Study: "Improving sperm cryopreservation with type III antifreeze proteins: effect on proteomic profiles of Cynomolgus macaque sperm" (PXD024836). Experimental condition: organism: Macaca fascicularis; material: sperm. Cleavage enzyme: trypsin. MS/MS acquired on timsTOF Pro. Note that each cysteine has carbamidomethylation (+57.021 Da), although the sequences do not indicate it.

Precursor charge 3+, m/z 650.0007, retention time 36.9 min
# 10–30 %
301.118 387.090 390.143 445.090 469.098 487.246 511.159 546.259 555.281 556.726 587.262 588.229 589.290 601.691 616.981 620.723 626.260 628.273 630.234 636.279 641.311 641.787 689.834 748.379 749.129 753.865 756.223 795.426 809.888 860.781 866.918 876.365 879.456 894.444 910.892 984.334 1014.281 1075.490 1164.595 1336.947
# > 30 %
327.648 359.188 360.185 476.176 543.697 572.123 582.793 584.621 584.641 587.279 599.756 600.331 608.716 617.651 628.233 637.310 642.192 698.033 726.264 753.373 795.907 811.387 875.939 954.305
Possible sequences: no peptide assigned
Measured neutral mass: 1946.980 Da